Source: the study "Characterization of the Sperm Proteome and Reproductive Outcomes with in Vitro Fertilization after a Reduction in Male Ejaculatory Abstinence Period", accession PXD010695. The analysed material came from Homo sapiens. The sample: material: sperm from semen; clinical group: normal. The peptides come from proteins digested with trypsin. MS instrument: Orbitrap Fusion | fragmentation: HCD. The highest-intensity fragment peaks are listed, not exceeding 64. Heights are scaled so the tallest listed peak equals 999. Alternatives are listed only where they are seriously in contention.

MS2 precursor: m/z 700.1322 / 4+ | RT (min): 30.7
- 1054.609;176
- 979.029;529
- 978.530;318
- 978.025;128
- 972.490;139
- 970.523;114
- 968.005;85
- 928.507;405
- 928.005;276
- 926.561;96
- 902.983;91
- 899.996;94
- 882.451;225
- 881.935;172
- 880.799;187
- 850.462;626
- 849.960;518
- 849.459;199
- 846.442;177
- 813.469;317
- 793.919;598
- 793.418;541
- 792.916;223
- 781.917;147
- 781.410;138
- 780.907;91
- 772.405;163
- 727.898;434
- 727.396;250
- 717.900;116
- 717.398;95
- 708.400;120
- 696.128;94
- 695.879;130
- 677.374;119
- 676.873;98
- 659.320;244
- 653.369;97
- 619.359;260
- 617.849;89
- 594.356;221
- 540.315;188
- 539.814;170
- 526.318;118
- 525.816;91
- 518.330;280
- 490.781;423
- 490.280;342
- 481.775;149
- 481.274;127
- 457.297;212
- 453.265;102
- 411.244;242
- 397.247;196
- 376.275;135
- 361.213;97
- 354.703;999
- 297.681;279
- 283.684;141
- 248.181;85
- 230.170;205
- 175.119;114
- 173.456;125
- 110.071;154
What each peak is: no assignments
Top candidate: not identified
Neutral mass: 2796.500 Da